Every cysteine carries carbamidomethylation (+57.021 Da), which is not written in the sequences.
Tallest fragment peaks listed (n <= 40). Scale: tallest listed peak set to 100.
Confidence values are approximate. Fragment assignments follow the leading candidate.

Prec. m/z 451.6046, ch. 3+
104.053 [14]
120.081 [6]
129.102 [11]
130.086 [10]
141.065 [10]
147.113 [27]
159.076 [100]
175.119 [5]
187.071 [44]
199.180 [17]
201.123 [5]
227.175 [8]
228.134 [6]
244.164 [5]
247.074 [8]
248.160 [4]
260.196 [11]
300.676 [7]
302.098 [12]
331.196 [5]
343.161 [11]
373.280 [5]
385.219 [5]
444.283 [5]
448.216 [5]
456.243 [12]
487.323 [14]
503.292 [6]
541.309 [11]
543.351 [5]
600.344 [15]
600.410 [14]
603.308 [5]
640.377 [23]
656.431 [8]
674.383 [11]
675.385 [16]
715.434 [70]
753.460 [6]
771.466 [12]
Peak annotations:
175.119: y1
300.676: y6²⁺
385.219: b3
503.292: y5
541.309: b5
600.344: y6
640.377: b6
753.460: b7
Shortlist:
  RLN(deam)GVVLPTGGIR (0.40)

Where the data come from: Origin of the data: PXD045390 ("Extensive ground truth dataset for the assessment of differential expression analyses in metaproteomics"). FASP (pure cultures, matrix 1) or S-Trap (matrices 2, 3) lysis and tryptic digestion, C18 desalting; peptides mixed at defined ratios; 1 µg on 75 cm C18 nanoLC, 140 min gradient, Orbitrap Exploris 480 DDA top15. Digestion of the proteins employed trypsin. Setup: Orbitrap Exploris 480, HCD.